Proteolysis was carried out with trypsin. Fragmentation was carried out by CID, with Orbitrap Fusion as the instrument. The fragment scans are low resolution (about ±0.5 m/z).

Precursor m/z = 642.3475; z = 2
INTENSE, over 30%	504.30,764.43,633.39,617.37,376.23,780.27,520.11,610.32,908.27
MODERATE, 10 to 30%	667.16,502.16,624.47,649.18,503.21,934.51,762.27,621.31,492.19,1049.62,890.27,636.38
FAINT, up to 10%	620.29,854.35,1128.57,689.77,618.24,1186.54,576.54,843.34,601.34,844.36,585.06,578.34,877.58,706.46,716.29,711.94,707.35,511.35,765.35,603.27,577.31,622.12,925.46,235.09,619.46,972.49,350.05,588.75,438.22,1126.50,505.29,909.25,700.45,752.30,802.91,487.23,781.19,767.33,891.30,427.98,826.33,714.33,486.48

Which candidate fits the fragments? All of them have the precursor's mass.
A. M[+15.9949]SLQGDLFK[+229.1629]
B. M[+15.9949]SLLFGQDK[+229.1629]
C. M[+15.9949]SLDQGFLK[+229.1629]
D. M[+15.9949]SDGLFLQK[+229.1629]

D, which is M[+15.9949]SDGLFLQK[+229.1629].

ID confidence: confident
Assigned peaks: 235.09 b2; 350.05 b3; 376.23 y1; 487.23 y2-NH3; 492.19 a5; 502.16 b5-H2O; 504.30 y2; 505.29 y2 13C; 520.11 b5; 617.37 y3; 618.24 y3 13C; 633.39 parent-H2O²⁺; 649.18 b6-H2O; 667.16 b6; 752.30 a7; 762.27 b7-H2O; 764.43 y4; 765.35 y4 13C; 780.27 b7; 781.19 b7 13C; 877.58 y5; 890.27 b8-H2O; 908.27 b8; 909.25 b8 13C; 934.51 y6; 1049.62 y7